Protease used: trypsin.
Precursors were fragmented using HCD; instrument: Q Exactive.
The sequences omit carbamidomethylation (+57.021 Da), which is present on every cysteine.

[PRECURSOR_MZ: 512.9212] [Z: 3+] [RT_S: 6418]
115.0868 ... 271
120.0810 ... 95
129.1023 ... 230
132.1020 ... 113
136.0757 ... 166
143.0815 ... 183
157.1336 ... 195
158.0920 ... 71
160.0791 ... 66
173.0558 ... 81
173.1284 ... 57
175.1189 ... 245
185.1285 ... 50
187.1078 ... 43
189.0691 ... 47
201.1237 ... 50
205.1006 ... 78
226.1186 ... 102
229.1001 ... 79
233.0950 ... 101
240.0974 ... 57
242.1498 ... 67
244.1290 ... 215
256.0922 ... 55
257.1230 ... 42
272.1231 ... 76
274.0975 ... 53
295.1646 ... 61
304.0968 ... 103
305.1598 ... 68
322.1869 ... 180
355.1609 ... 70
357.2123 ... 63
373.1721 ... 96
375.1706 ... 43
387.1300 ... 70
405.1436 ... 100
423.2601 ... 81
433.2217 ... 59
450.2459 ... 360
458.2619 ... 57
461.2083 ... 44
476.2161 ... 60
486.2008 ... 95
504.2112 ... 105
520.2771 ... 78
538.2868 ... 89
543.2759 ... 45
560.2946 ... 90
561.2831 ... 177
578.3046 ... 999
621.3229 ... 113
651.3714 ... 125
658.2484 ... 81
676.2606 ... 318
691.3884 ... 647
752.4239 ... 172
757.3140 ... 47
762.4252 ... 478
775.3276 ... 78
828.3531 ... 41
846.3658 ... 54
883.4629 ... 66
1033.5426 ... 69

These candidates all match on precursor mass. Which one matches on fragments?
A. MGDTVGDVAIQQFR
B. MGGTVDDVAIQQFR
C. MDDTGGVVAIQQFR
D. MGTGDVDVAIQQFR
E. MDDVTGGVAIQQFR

A, sequence MGDTVGDVAIQQFR. b and y ions with a match: 14 for A, 10 for B, 9 for C, 10 for D and 9 for E.

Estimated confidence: 99%
Fragment ions:
  578.3046 y4
  691.3884 y5
  762.4252 y6
  450.2459 y3
  676.2606 b7
  175.1189 y1
  157.1336 internal-AI-CO
  322.1869 y2
  561.2831 y4-NH3
  504.2112 b5
  304.0968 b3
  405.1436 b4
  373.1721 internal-GDTV
  486.2008 b5-H2O
  120.0810 Imm-F
  560.2946 y4-H2O
  173.0558 internal-GD
  658.2484 b7-H2O
  775.3276 b8
  272.1231 internal-VGD
  158.0920 y1-NH3
  387.1300 b4-H2O
  1033.5426 y9
  305.1598 y2-NH3
  242.1498 internal-IQ
  476.2161 a5
  433.2217 y3-NH3
  173.1284 internal-TV-CO
  846.3658 b9
  185.1285 internal-AI
  201.1237 internal-TV
  189.0691 b2
  757.3140 b8-H2O
  257.1230 internal-QQ
  828.3531 b9-H2O
Looks chimeric with: AAMTLDKYL/2 at m/z 513.27, with y1 132.1020, b2 143.0815, y2 295.1646, b4 375.1706, y3 423.2601, y4 538.2868, y5 651.3714, y6 752.4239, y7 883.4629